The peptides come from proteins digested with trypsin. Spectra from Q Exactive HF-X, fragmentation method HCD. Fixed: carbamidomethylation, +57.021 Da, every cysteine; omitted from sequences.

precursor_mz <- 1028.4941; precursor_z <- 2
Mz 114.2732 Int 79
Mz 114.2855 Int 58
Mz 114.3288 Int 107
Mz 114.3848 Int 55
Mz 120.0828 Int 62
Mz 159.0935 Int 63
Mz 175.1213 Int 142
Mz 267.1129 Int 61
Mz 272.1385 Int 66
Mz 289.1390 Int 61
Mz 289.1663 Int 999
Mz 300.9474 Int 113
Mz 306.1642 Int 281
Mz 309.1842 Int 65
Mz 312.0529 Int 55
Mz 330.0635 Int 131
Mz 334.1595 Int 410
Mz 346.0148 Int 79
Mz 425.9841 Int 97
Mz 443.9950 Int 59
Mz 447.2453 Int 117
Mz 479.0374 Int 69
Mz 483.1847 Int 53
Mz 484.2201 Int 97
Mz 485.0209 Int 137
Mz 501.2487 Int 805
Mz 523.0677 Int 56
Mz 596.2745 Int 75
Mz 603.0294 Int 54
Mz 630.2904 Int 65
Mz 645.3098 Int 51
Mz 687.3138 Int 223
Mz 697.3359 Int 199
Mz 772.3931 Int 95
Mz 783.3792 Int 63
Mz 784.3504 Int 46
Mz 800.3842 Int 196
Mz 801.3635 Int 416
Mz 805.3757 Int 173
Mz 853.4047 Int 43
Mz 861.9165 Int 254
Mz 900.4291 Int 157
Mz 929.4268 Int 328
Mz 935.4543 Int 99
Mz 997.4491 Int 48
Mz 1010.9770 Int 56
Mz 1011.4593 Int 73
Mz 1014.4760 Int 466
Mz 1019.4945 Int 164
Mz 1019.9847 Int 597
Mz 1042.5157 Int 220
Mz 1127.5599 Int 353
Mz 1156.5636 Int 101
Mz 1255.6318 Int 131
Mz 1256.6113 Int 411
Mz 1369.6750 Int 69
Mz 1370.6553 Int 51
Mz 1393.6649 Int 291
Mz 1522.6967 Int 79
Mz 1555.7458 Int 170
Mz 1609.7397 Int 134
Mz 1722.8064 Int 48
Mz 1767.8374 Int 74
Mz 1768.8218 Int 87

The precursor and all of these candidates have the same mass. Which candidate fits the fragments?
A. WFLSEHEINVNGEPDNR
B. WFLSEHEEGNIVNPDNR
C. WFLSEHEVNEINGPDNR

WFLSEHEINVNGEPDNR, labeled A.

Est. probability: 99%
Interpreted peaks: y(1) at 175.1213, y(2) at 289.1663, y(4) at 501.2487, y(5) at 630.2904, y(6) at 687.3138, y(7) at 801.3635, y(8) at 900.4291, y(9) at 1014.4760, y(10) at 1127.5599, y(11) at 1256.6113, y(12) at 1393.6649, y(12)^2+ at 697.3359, y(13) at 1522.6967, y(14) at 1609.7397, y(14)^2+ at 805.3757, y(15)^2+ at 861.9165, y(16)^2+ at 935.4543, b(2) at 334.1595, b(3) at 447.2453, b(6) at 800.3842, b(7) at 929.4268, b(8) at 1042.5157, b(9) at 1156.5636, b(10) at 1255.6318, b(11) at 1369.6750, b(13) at 1555.7458, b(15) at 1767.8374, y(2)-NH3 at 272.1385, y(4)-NH3 at 484.2201, y(9)-NH3 at 997.4491, y(15)-NH3^2+ at 853.4047, b(5)-H2O at 645.3098, a(2) at 306.1642, a(6) at 772.3931, parent-H2O^2+ at 1019.4945, parent-NH3^2+ at 1019.9847, int(EH) at 267.1129, Imm-F at 120.0828, Imm-W at 159.0935